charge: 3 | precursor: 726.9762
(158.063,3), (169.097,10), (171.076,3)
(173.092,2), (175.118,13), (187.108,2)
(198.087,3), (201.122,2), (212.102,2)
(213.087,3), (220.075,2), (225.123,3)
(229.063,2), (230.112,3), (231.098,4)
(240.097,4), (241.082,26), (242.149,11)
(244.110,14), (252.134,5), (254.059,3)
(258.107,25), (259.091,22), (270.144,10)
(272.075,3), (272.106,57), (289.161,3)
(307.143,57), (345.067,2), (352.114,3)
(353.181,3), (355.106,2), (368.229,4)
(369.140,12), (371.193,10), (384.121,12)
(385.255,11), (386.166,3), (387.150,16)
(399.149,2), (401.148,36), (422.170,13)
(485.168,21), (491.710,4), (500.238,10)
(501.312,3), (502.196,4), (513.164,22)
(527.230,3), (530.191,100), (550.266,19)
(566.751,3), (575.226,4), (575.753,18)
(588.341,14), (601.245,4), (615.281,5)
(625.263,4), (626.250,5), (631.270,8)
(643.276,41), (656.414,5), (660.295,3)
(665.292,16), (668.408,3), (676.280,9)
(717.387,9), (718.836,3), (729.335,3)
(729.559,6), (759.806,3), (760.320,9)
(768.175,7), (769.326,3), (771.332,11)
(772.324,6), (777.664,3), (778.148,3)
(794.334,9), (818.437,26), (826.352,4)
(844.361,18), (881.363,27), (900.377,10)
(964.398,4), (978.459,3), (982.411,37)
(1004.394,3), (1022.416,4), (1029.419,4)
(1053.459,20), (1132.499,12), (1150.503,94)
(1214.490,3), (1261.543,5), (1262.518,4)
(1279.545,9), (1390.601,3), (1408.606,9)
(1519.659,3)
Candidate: [+26.0157]-MNEEIQEEPATSEDKDC[+57.0215]K (confidence 0.90)
PTMs: an acetaldehyde adduct on the N-terminus and carbamidomethylation on C17 | Calculated mass: 2177.9093 Da | Precursor error: -1.2 ppm | Backbone bonds with an ion: 16 of 17 | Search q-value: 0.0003 | Protein: Ankyrin-2 (Ank2, Q8C8R3) | Neutral mass: 2177.907 Da | Stretches of unproven order: C17-K18
Annotation:
mz,ion
307.143,y2 +C[+57.0215]K
422.170,y3 +D
550.266,y4 +K
665.292,y5 +D
794.334,y6 +E
881.363,y7 +S
982.411,y8 +T
491.710,y8^2+
1053.459,y9 +A
527.230,y9^2+
1150.503,y10 +P
575.753,y10^2+
1279.545,y11 +E
158.063,b1 +[+26.0157]-M
272.106,b2 +N
401.148,b3 +E
530.191,b4 +E
643.276,b5 +I
771.332,b6 +Q
900.377,b7 +E
1029.419,b8 +E
964.398,y8-H2O
1132.499,y10-H2O
566.751,y10-H2O^2+
1261.543,y11-H2O
1262.518,y11-NH3
631.270,y11-H2O^2+
760.320,y13-NH3^2+
384.121,b3-NH3
513.164,b4-NH3
625.263,b5-H2O
626.250,b5-NH3
244.110,a2
502.196,a4
615.281,a5
169.097,int(PA)
173.092,int(AT)
230.112,int(QE-CO)
231.098,int(EE-CO)
240.097,int(QE-H2O)
241.082,int(EE-H2O)
242.149,int(IQ)
252.134,int(PAT-H2O)
258.107,int(QE)
259.091,int(EE)
270.144,int(PAT)
353.181,int(EIQ-H2O)
369.140,int(QEE-H2O)
371.193,int(EIQ)
387.150,int(QEE)
500.238,int(EEIQ)
601.245,int(PATSED)

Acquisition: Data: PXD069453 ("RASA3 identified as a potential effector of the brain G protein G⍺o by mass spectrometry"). Material from Mus musculus was analysed. Conditions of this sample: material: whole brain lysate immunoprecipitate; treatment: control IgG IP; extract: gel plug in-gel tryptic digest. Digestion was done with trypsin. Spectra were acquired on Q Exactive Plus.